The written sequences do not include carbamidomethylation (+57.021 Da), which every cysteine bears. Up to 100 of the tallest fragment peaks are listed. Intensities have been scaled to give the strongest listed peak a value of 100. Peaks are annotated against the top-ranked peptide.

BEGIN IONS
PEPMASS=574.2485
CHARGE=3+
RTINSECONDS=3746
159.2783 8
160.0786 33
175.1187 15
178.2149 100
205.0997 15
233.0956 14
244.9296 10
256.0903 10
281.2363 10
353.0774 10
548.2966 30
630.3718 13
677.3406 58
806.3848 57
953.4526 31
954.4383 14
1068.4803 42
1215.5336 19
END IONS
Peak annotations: {"y1": 175.1187, "y3": 548.2966, "y4": 677.3406, "y5": 806.3848, "y6": 953.4526, "y7": 1068.4803, "y8": 1215.5336, "b2": 233.0956, "a2": 205.0997}
Candidate sequences:
1. MTGSEFDFEEMK(gg)R	almost certain, 99%
Chemical formula: C72H109N19O26S2
Mass error: +0.2 ppm
Explained intensity: 57%
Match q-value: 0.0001
Protein: Rab GDP dissociation inhibitor beta (GDI2, P50395)
Position in protein: 424-436
Organism: Homo sapiens
Order not shown by the fragments: M1-T2, G3-E5, M11-K12

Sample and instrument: Sample origin: Homo sapiens. Conditions of this sample: strain: HEK293T; material: cells; genotype: mysterin RING finger and RZ finger mutant (H4014N/H4509A) overexpression; extract: K-ε-GG ubiquitin remnant peptide enrichment. Digestion protease: trypsin. Acquisition details: instrument Orbitrap Fusion Lumos, fragmentation HCD.